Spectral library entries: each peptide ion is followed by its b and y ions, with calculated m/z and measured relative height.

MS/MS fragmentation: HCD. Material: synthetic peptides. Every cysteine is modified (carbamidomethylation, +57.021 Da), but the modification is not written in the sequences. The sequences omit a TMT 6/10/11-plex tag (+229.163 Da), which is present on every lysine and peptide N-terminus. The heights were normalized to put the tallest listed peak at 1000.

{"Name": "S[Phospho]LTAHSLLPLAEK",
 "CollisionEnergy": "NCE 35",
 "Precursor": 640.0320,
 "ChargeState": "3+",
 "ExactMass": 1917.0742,
 "peak_list": [[376.28, 260, "y1"], [393.75, 240, "y5(2+)"], [397.17, 30, "b1"], [410.20, 440, "b5(2+)"], [450.29, 20, "y6(2+)"], [453.72, 760, "b6(2+)"], [505.32, 230, "y2"], [510.26, 240, "b7(2+)"], [566.80, 110, "b8(2+)"], [576.36, 490, "y3"], [682.34, 60, "b4"], [689.44, 160, "y4"], [786.49, 1000, "y5"], [819.40, 20, "b5"], [899.58, 70, "y6"], [1012.66, 10, "y7"], [1132.60, 20, "b8"]]}

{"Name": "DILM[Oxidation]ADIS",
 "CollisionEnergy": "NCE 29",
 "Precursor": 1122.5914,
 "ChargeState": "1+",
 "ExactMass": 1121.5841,
 "peak_list": [[345.20, 519, "b1"], [458.28, 741, "b2"], [571.37, 1000, "b3"], [718.40, 370, "b4"], [789.44, 210, "b5"], [904.46, 876, "b6"], [1017.55, 432, "b7"]]}

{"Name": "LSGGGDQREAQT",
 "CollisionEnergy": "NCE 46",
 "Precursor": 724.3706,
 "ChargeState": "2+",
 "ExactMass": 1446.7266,
 "peak_list": [[120.07, 50, "y1"], [248.12, 30, "y2"], [343.25, 500, "b1"], [430.29, 280, "b2"], [487.31, 180, "b3"], [500.77, 70, "b8(2+)"], [544.33, 270, "b4"], [565.29, 40, "b9(2+)"], [601.35, 400, "b5"], [604.30, 70, "y5"], [716.38, 1000, "b6"], [732.36, 650, "y6"], [844.44, 180, "b7"], [847.39, 10, "y7"], [904.41, 10, "y8"], [961.43, 10, "y9"], [1018.45, 50, "y10"], [1105.49, 80, "y11"]]}

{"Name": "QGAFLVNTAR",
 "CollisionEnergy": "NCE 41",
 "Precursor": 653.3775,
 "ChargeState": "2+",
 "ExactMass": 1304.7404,
 "peak_list": [[175.12, 870, "y1"], [246.16, 140, "y2"], [347.20, 110, "y3"], [358.23, 270, "b1"], [415.25, 200, "b2"], [461.25, 80, "y4"], [486.29, 570, "b3"], [560.32, 80, "y5"], [633.36, 1000, "b4"], [673.40, 70, "y6"], [746.44, 630, "b5"], [820.47, 60, "y7"], [845.51, 170, "b6"], [891.50, 30, "y8"], [948.53, 240, "y9"], [959.55, 90, "b7"]]}

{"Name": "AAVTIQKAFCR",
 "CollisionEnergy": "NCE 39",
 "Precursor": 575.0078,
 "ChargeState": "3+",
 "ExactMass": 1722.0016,
 "peak_list": [[175.12, 790, "y1"], [301.21, 600, "b1"], [335.15, 150, "y2"], [372.24, 800, "b2"], [455.76, 90, "y5(2+)"], [471.31, 760, "b3"], [482.22, 160, "y3"], [519.79, 110, "y6(2+)"], [553.26, 300, "y4"], [572.36, 1000, "b4"], [576.33, 130, "y7(2+)"], [585.88, 780, "b7(2+)"], [621.40, 620, "b8(2+)"], [626.86, 270, "y8(2+)"], [676.39, 260, "y9(2+)"], [685.44, 200, "b5"], [694.94, 350, "b9(2+)"], [711.91, 450, "y10(2+)"], [774.95, 350, "b10(2+)"], [813.50, 150, "b6"], [910.51, 130, "y5"], [1038.57, 100, "y6"], [1151.66, 80, "y7"], [1252.70, 140, "y8"], [1351.77, 20, "y9"]]}

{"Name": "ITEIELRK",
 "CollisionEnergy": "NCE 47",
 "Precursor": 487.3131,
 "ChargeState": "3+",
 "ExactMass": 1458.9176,
 "peak_list": [[266.69, 30, "y2(2+)"], [323.23, 360, "y3(2+)"], [343.25, 430, "b1"], [376.28, 650, "y1"], [387.76, 20, "y4(2+)"], [444.30, 520, "b2"], [508.82, 10, "y6(2+)"], [542.83, 10, "b7(2+)"], [559.34, 50, "y7(2+)"], [573.34, 1000, "b3"], [645.46, 30, "y3"], [686.43, 190, "b4"], [774.50, 20, "y4"], [815.47, 160, "b5"], [887.59, 20, "y5"], [1016.63, 10, "y6"], [1117.68, 40, "y7"]]}

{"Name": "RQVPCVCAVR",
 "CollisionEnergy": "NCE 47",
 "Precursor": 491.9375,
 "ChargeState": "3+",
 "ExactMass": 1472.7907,
 "peak_list": [[175.12, 1000, "y1"], [193.64, 390, "b1(2+)"], [257.67, 340, "b2(2+)"], [274.19, 120, "y2"], [307.20, 180, "b3(2+)"], [345.22, 170, "y3"], [355.73, 100, "b4(2+)"], [386.27, 590, "b1"], [431.21, 70, "y7(2+)"], [435.74, 840, "b5(2+)"], [485.28, 160, "b6(2+)"], [505.26, 440, "y4"], [514.33, 120, "b2"], [565.29, 110, "b7(2+)"], [604.32, 280, "y5"], [613.40, 80, "b3"], [764.35, 340, "y6"], [861.41, 490, "y7"], [870.48, 90, "b5"], [960.48, 60, "y8"], [969.55, 50, "b6"]]}

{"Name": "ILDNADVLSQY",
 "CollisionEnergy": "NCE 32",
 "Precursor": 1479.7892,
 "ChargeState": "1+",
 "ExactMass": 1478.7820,
 "peak_list": [[343.25, 160, "b1"], [456.34, 110, "b2"], [571.37, 420, "b3"], [685.41, 170, "b4"], [756.45, 130, "b5"], [871.47, 1000, "b6"], [970.54, 450, "b7"], [1083.62, 290, "b8"], [1170.66, 100, "b9"], [1298.72, 60, "b10"]]}

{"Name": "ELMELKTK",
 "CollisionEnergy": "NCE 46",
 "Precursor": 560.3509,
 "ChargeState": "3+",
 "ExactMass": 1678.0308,
 "peak_list": [[359.21, 1000, "b1"], [376.28, 480, "y1"], [417.79, 40, "y3(2+)"], [472.30, 670, "b2"], [474.34, 130, "y4(2+)"], [477.32, 670, "y2"], [538.86, 80, "y5(2+)"], [601.86, 80, "b6(2+)"], [603.34, 520, "b3"], [604.38, 140, "y6(2+)"], [652.39, 20, "b7(2+)"], [660.92, 120, "y7(2+)"], [732.38, 850, "b4"], [834.58, 90, "y3"], [845.46, 340, "b5"], [947.67, 60, "y4"], [1076.71, 40, "y5"], [1207.75, 30, "y6"]]}

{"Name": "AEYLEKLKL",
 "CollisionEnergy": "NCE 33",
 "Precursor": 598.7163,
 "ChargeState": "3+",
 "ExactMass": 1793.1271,
 "peak_list": [[301.21, 300, "b1"], [430.25, 570, "b2"], [480.35, 1000, "y4(2+)"], [489.36, 340, "y2"], [544.88, 260, "y5(2+)"], [593.31, 170, "b3"], [596.85, 600, "b6(2+)"], [601.42, 340, "y6(2+)"], [602.44, 350, "y3"], [653.39, 320, "b7(2+)"], [682.95, 550, "y7(2+)"], [706.40, 130, "b4"], [747.47, 560, "y8(2+)"], [835.44, 300, "b5"]]}

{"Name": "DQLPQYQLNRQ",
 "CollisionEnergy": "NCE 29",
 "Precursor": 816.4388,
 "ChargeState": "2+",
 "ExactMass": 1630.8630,
 "peak_list": [[147.08, 50, "y1"], [303.18, 60, "y2"], [345.20, 900, "b1"], [417.22, 70, "y3"], [473.26, 800, "b2"], [523.77, 40, "y8(2+)"], [530.30, 80, "y4"], [586.34, 970, "b3"], [658.36, 90, "y5"], [683.39, 40, "b4"], [743.40, 340, "b10(2+)"], [811.45, 280, "b5"], [821.43, 100, "y6"], [949.48, 30, "y7"], [974.51, 150, "b6"], [1046.54, 1000, "y8"], [1102.57, 160, "b7"], [1159.62, 170, "y9"], [1215.66, 50, "b8"], [1287.68, 430, "y10"], [1329.70, 40, "b9"]]}

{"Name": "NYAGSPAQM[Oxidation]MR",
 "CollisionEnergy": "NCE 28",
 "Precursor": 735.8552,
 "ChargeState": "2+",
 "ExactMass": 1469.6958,
 "peak_list": [[175.12, 333, "y1"], [344.21, 667, "b1"], [507.28, 667, "b2"], [578.31, 667, "b3"], [722.37, 1000, "b5"], [749.34, 333, "y6"], [964.43, 333, "y9"]]}

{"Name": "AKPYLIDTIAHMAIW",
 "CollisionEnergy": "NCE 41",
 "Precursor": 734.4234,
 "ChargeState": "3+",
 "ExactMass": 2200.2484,
 "peak_list": [[205.10, 40, "y1"], [301.21, 20, "b1"], [318.18, 20, "y2"], [329.74, 60, "b2(2+)"], [459.79, 100, "b4(2+)"], [516.34, 300, "b5(2+)"], [572.88, 190, "b6(2+)"], [630.39, 760, "b7(2+)"], [658.47, 50, "b2"], [680.92, 1000, "b8(2+)"], [737.46, 300, "b9(2+)"], [772.98, 420, "b10(2+)"], [1031.67, 20, "b5"], [1259.78, 10, "b7"], [1360.82, 10, "b8"]]}

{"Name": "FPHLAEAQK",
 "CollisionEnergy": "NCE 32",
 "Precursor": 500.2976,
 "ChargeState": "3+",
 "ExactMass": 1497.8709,
 "peak_list": [[252.67, 20, "y2(2+)"], [288.19, 20, "y3(2+)"], [306.18, 1000, "b3(2+)"], [362.72, 380, "b4(2+)"], [376.28, 310, "y1"], [377.24, 200, "b1"], [398.24, 290, "b5(2+)"], [444.77, 10, "y6(2+)"], [462.76, 310, "b6(2+)"], [474.29, 190, "b2"], [498.28, 110, "b7(2+)"], [504.33, 290, "y2"], [561.83, 20, "y8(2+)"], [562.31, 30, "b8(2+)"], [575.37, 410, "y3"], [611.35, 570, "b3"], [704.41, 380, "y4"], [724.43, 40, "b4"], [775.45, 460, "y5"], [795.47, 20, "b5"], [888.54, 70, "y6"], [924.51, 20, "b6"], [995.55, 10, "b7"]]}